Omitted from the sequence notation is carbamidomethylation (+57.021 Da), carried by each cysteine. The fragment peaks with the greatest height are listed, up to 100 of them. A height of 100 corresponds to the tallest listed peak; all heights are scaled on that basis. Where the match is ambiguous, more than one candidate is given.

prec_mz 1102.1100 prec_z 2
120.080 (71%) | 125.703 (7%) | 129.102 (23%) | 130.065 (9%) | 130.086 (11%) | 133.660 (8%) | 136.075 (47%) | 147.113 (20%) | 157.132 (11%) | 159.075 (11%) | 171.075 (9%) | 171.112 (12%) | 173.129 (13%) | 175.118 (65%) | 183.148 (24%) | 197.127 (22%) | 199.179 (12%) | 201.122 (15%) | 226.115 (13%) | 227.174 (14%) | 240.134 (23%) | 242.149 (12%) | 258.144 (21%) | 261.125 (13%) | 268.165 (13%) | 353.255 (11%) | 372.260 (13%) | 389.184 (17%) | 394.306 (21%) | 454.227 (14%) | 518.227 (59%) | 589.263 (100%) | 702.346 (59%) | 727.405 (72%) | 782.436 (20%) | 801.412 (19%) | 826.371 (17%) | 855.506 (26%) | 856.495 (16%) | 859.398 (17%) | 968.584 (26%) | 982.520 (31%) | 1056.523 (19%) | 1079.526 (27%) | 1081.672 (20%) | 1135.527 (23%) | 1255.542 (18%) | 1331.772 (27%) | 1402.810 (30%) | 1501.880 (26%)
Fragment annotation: 175.118 -> y1, 727.405 -> y6, 855.506 -> y7, 968.584 -> y8, 1081.672 -> y9, 1331.772 -> y11, 1402.810 -> y12, 1501.880 -> y13, 258.144 -> b2, 389.184 -> b3, 518.227 -> b4, 589.263 -> b5, 702.346 -> b6, 801.412 -> b7, 240.134 -> b2-H2O, 159.075 -> internal-AS, 171.112 -> internal-VA, 199.179 -> internal-LI-CO, 227.174 -> internal-LI, 454.227 -> internal-PEVQ, 136.075 -> Y immonium
ID: (+43.01)-TLMEALVASYLIKPEVQVR
Probability correct: 99%
PTMs: carbamylation on the N-terminus | Precursor error: -1.3 ppm | Bond coverage: 12 of 18 | Species: Homo sapiens | Order not fixed by the main ion series: T1-L2, S9-Y10, P14-V18

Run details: The biological source of the sample is Homo sapiens. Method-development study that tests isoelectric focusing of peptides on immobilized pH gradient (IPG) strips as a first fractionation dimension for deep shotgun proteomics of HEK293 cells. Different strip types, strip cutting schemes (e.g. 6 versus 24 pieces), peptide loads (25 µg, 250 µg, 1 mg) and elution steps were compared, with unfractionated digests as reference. Sample details: run type: fraction series; strain: HEK293; material: cells; dose: 1 mg peptide; fraction: 02. Cleaved with trypsin. Tandem mass spectra were obtained by HCD.